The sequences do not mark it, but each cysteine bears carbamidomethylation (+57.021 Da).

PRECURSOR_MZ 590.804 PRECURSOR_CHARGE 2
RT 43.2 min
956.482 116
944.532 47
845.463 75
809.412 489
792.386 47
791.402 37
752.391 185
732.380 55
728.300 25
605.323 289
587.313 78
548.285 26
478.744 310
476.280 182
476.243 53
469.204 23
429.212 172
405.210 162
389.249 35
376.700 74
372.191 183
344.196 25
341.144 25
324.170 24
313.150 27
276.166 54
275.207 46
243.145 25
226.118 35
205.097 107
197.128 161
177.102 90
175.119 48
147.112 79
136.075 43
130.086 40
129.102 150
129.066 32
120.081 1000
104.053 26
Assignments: y1 147.112 | y2 275.207 | y3 389.249 | y4 476.280 | y5 605.323 | y6 752.391 | y6^2+ 376.700 | y7 809.412 | y7^2+ 405.210 | y8 956.482 | y8^2+ 478.744 | b3 372.191 | b4 429.212 | y1-18 129.102 | y1-17 130.086 | y5-18 587.313 | y7-18 791.402 | y7-17 792.386 | a2 197.128 | a3 344.196 | internal-FG-28 177.102 | internal-FG 205.097 | internal-NK 243.145 | immonium F 120.081
Top candidate: (-17.03)-QIFGFESNKK
Confidence: 99%
Mods: cyclisation to pyroglutamate on the N-terminus | Molecular formula: C55H81N13O16 | Bond coverage: 8 of 9 | Protein match: Dysferlin (DYSF, O75923) | Protein positions: 404-413 | Organism: Homo sapiens | Precursor neutral mass: 1179.593 Da | Residues the ladder does not order: Q1-I2

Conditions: The analysed material came from Homo sapiens. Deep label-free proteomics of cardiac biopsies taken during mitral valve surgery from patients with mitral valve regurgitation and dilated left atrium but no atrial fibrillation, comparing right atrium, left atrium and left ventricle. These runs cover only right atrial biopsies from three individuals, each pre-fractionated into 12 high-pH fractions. Conditions of this sample: material: right atrium biopsy; clinical group: mitral valve regurgitation; fraction: 3. Enzymatic digestion was performed using trypsin. Mass spectrometer: Q Exactive. Fragmentation method: HCD.